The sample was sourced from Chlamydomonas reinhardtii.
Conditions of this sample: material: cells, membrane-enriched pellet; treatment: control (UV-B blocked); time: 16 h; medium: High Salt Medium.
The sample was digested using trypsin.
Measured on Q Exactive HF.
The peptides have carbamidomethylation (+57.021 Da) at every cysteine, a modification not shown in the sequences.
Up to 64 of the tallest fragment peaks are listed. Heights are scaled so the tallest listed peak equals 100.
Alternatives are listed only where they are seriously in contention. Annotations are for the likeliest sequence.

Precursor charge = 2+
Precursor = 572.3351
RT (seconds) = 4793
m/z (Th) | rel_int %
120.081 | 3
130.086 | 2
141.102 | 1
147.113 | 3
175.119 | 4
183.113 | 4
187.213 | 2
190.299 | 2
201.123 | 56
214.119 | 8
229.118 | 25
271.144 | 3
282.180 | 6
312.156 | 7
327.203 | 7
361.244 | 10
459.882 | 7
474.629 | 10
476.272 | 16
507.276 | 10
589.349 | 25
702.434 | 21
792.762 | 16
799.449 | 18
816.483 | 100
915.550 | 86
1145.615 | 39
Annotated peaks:
130.086  y1-NH3
147.113  y1
201.123  a2
214.119  VN internal
229.118  b2
327.203  IVN internal
361.244  y3
476.272  y4
589.349  y5
702.434  y6
799.449  y7-NH3
816.483  y7
915.550  y8
What it could be:
- DIVNILDTIK, probability 0.99
Formula: C51H90N12O17
Cleavages seen: 7 of 9
Protein match: NADH:ubiquinone oxidoreductase 24 kD subunit (CHLRE_10g450400v5, Q6V9B3)
Protein positions: 221-230
Species: Chlamydomonas reinhardtii
Measured neutral mass: 1142.656 Da